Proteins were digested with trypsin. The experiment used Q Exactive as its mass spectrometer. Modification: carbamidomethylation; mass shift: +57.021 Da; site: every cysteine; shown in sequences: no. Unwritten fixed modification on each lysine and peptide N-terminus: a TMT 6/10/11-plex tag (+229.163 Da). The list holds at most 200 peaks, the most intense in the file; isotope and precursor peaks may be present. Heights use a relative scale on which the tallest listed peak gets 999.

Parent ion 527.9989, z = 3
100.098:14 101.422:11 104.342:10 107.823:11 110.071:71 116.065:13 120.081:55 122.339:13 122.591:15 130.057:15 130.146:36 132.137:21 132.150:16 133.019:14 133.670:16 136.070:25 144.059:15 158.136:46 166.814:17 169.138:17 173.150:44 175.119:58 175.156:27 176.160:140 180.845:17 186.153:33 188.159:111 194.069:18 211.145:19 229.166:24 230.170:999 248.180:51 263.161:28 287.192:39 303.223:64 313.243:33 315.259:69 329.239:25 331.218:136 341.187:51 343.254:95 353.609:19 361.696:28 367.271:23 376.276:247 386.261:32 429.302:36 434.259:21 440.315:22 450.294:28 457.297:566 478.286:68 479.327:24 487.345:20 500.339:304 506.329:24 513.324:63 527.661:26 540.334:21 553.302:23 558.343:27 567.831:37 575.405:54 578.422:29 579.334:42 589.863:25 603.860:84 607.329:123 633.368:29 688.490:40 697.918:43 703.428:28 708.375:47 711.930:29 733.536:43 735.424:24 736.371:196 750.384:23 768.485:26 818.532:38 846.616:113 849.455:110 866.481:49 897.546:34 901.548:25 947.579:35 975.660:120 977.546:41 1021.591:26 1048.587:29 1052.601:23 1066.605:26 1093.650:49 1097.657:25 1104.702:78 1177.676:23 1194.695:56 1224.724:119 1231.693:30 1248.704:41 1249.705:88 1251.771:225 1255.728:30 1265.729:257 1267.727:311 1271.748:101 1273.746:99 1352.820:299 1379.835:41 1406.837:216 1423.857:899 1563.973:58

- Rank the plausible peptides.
  TFEELKK (confident)

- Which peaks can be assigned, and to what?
  376.276 y1, 733.536 y2, 367.271 y2^2, 846.616 y3, 975.660 y4, 1104.702 y5, 1251.771 y6, 331.218 b1, 478.286 b2, 607.329 b3, 736.371 b4, 849.455 b5, 603.860 b6^2, 479.327 y4-H2O^2, 303.223 a1, 450.294 a2, 579.334 a3, 708.375 a4, 120.081 imm(F), 230.170 cleaved tag, 130.146 reporter ion

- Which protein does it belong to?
  Cell division cycle 5-like protein (CDC5L, Q99459), residues 751 to 757.